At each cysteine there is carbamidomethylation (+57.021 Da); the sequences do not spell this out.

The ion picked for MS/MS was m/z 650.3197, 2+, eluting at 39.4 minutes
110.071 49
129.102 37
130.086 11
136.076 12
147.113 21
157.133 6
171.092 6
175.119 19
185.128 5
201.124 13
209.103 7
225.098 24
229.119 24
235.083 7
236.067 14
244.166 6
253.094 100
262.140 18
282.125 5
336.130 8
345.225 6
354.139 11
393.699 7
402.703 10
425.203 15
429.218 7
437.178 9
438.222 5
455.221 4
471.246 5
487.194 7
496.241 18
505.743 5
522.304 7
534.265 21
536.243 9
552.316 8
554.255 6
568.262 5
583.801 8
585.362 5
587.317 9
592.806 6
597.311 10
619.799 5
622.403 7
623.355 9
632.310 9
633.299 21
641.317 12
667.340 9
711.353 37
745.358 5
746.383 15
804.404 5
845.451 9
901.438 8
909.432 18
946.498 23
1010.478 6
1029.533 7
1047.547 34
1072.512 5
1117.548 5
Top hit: DHTTVLHAYDK [0.60] or DHTTVIHAYDK [0.35]
Leucine and isoleucine cannot be told apart here.
Explained peaks for the first candidate:
- 147.11: y1
- 262.14: y2
- 425.20: y3
- 496.24: y4
- 633.30: y5
- 746.38: y6
- 845.45: y7
- 946.50: y8
- 1047.55: y9
- 592.81: y10²⁺
- 253.09: b2
- 354.14: b3
- 554.26: b5
- 667.34: b6
- 804.40: b7
- 402.70: b7²⁺
- 438.22: b8²⁺
- 129.10: y1-H2O
- 130.09: y1-NH3
- 1029.53: y9-H2O
- 583.80: y10-H2O²⁺
- 235.08: b2-H2O
- 336.13: b3-H2O
- 437.18: b4-H2O
- 536.24: b5-H2O
- 393.70: b7-H2O²⁺
- 429.22: b8-H2O²⁺
- 568.26: b10-H2O²⁺
- 225.10: a2
- 641.32: prec-H2O²⁺
- 201.12: int(TV)
- 209.10: int(HA)
- 487.19: int(HAYD)
- 110.07: Imm-H
- 136.08: Imm-Y

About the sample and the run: Peptides were generated by digestion with trypsin. The instrument was Orbitrap Exploris 480, and the fragmentation method was HCD.